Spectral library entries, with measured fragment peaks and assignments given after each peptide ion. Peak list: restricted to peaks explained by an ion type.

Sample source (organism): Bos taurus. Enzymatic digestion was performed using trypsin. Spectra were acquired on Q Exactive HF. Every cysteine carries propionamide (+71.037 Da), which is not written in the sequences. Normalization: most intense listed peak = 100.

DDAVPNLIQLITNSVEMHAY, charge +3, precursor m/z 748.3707
203.066	6	a2
209.103	4	int(HA)
212.103	20	int(PN)
231.061	41	b2
242.151	7	int(IQ)
269.105	4	int(MH)
274.103	15	a3
302.098	100	b3
325.187	42	int(PNL)
355.232	5	int(LIQ)
373.170	7	a4
390.179	15	y3
401.166	13	b4
438.268	15	int(PNLI)
521.219	7	y4
566.326	11	int(PNLIQ)
650.259	10	y5
679.413	18	int(PNLIQL)
725.339	4	b7
836.363	8	y7
950.410	9	y8
1051.449	25	y9
1164.541	13	y10
1277.617	8	y11
1388.660	6	y12-NH3
1405.671	10	y12
Chance of being right: 99%

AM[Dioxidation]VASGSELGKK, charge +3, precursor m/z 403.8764
84.045	8	imm E-H2O
84.081	22	imm K-NH3
86.097	34	imm L/I
102.055	16	imm E
129.102	29	y1-H2O
130.086	10	y1-NH3
131.082	13	int(AS-CO)
143.118	44	int(VA-CO)
145.061	9	int(SG)
147.112	22	y1
159.076	13	int(AS)
171.112	27	int(VA)
186.124	30	int(GK)
207.079	52	a2
235.075	100	b2
235.111	33	int(M[Dioxidation]V-CO)
263.106	14	int(M[Dioxidation]V)
332.229	15	y3
334.143	11	b3
359.707	10	y7++
438.744	29	y9++
445.314	21	y4
488.275	13	y10++
569.796	8	y11++
661.390	12	y6
718.411	18	y7
805.439	47	y8
876.472	25	y9
Chance of being right: 90%

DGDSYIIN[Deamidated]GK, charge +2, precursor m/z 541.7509
84.081	19	imm K-NH3
86.097	100	imm L/I
88.040	31	a1
129.102	29	y1-H2O
130.086	14	y1-NH3
136.075	32	imm Y
145.060	24	a2
147.112	30	y1
173.055	58	b2
187.108	23	y2-NH3
204.134	52	y2
288.083	27	b3
319.160	62	y3
357.101	16	b4-H2O
375.113	18	b4
432.244	48	y4
545.332	39	y5
708.390	27	y6
795.417	31	y7
Chance of being right: 99%

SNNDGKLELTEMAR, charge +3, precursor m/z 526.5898
175.119	33	y1
185.055	34	b2-NH3
202.082	100	b2
215.139	44	int(LT)
377.195	82	y3
506.238	79	y4
607.282	100	y5
688.844	39	y12++
720.365	77	y6
849.416	45	y7
962.501	79	y8
Chance of being right: 99%